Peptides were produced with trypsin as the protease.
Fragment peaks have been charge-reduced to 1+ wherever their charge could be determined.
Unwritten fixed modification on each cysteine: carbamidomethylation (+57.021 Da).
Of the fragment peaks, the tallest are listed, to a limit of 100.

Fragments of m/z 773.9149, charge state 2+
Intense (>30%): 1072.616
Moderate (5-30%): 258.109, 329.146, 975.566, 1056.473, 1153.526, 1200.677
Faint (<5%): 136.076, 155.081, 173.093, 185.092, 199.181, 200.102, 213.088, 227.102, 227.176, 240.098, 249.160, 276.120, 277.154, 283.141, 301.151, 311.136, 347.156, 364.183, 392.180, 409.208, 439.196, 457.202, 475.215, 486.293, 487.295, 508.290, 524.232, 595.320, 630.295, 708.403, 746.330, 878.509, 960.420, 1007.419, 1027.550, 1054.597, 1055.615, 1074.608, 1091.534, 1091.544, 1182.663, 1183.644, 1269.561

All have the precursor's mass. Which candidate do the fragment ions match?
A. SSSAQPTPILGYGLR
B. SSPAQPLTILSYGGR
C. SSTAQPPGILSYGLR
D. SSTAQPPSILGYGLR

Selected: C, SSTAQPPGILSYGLR. b and y ions matched in the spectrum: 1 for A, 0 for B, 10 for C and 8 for D.

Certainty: very high
Assigned peaks:
imm(Y) 136.08
internal PG 155.08
internal TA 173.09
internal IL-CO 199.18
internal AQ 200.10
internal IL 227.18
b3-H2O+ 258.11
b3+ 276.12
internal TAQ-H2O 283.14
internal TAQ 301.15
b4-H2O+ 329.15
b4+ 347.16
b5-H2O+ 457.20
b5+ 475.22
y4+ 508.29
y5+ 595.32
y6+ 708.40
y8+ 878.51
y9+ 975.57
y10-H2O+ 1054.60
y10+ 1072.62
y11-H2O+ 1182.66
y11-NH3+ 1183.64
y11+ 1200.68